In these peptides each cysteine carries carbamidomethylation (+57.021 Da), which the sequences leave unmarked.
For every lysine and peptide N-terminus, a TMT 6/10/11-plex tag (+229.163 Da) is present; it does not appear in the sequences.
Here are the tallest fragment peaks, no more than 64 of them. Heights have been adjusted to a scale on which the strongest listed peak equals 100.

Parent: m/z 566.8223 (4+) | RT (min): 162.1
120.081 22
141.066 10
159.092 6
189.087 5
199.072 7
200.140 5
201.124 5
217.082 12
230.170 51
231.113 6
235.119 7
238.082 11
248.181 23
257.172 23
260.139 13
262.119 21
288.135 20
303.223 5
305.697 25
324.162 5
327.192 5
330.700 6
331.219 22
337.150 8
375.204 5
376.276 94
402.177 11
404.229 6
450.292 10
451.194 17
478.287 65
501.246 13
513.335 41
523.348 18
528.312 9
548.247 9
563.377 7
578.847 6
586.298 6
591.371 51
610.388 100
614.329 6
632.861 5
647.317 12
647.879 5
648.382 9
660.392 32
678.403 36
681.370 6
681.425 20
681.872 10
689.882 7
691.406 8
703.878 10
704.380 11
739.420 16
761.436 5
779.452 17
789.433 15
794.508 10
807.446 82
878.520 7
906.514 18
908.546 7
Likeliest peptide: TFLSEVVGM(+15.99)FNIAPHK
Certainty: fairly confident, 90%
Competing matches: none found
Modified residues: oxidation on M9
Molecular formula: C99[13C]8H168N22[15N]2O27S
Calculated mass: 2263.2441 Da
Mass error: +7.1 ppm
Backbone bonds with an ion: 13 of 15
Protein match: Collagen alpha-6(VI) chain (COL6A6, A6NMZ7)
Position in protein: 457-472
Taxon: Homo sapiens
Fragment annotation: 120.081 is Imm-F | 189.087 is internal SE-28 | 199.072 is internal SE-18 | 201.124 is internal LS | 217.082 is internal SE | 230.170 is cleaved tag | 235.119 is internal PH | 257.172 is y2(2+) | 262.119 is internal FN | 303.223 is a1 | 305.697 is y3(2+) | 331.219 is b1 | 375.204 is internal FNI | 376.276 is y1 | 450.292 is a2 | 478.287 is b2 | 513.335 is y2 | 528.312 is y7(2+) | 563.377 is a3 | 591.371 is b3 | 610.388 is y3 | 660.392 is b4-18 | 678.403 is b4 | 681.425 is y4 | 779.452 is a5 | 789.433 is b5-18 | 794.508 is y5 | 807.446 is b5 | 878.520 is a6 | 906.514 is b6 | 908.546 is y6

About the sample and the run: Species: Homo sapiens. Sample details: material: lung tissue; clinical group: never-smoker lung adenocarcinoma without EGFR or ALK alteration; extract: tryptic peptides, high-pH reversed-phase fraction, global proteome; fraction: 10. The peptides come from proteins digested with trypsin. For these measurements the instrument was Q Exactive and fragmentation was done by HCD.